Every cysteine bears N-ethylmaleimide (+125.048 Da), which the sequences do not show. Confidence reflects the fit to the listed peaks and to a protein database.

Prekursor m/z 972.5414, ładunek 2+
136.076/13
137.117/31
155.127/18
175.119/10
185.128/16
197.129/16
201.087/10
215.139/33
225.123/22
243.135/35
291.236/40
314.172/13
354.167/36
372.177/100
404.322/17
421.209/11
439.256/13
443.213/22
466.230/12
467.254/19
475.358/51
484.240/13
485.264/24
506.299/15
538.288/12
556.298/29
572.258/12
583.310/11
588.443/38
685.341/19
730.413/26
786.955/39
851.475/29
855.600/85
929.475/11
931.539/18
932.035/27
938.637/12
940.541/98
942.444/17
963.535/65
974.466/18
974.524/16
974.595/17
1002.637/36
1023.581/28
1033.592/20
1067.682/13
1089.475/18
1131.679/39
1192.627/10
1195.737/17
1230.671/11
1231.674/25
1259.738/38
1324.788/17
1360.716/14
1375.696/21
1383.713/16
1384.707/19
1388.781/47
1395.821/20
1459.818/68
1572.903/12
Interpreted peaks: 155.127 -> y1 +K[Label:13C(6)15N(2)]; 291.236 -> y2 +K[Label:13C(6)15N(2)]; 404.322 -> y3 +L; 475.358 -> y4 +A; 588.443 -> y5 +I; 855.600 -> y8 +PGI; 1002.637 -> y9 +M[Oxidation]; 1131.679 -> y10 +E; 1259.738 -> y11 +Q; 1388.781 -> y12 +E; 1459.818 -> y13 +A; 730.413 -> y13 2+; 1572.903 -> y14 +I; 786.955 -> y14 2+; 851.475 -> y15 2+ +E; 243.135 -> b2 +EI; 372.177 -> b3 +E; 485.264 -> b4 +I; 556.298 -> b5 +A; 685.341 -> b6 +E; 942.444 -> b8 +QE; 1089.475 -> b9 +M[Oxidation]; 137.117 -> y1-H2O; 938.637 -> y9-CH4SO; 1067.682 -> y10-CH4SO; 1195.737 -> y11-CH4SO; 1324.788 -> y12-CH4SO; 1395.821 -> y13-CH4SO; 225.123 -> b2-H2O; 354.167 -> b3-H2O; 467.254 -> b4-H2O; 538.288 -> b5-H2O; 215.139 -> a2; 940.541 -> precursor-CH4SO 2+; 963.535 -> precursor-H2O 2+; 185.128 -> IA internal; 201.087 -> AE internal; 314.172 -> EIA internal; 443.213 -> EIAE internal
Match: EIEIAEQEM[Oxidation]PGIIALK[Label:13C(6)15N(2)]K[Label:13C(6)15N(2)] (confident)
Modifications: oxidation on M9, a heavy SILAC label on K16 and a heavy SILAC label on K17 | Chemical formula: C73[13C]12H146N16[15N]4O28S | Precursor error: +3.2 ppm | Matched intensity: 76% | Backbone bonds with an ion: 13 of 16 | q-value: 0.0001 | Protein's organism: Drosophila melanogaster | Measured neutral mass: 1943.068 Da | Residues the ladder does not order: E1-I2, P10-I12

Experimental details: The sample is from Drosophila melanogaster. Experimental condition: strain: S2R+; material: cells; silac mix: Hakai knockdown (heavy) vs lacZ control knockdown (light), forward. Proteins were subjected to digestion with trypsin. How were the spectra acquired? On Q Exactive Plus, using HCD.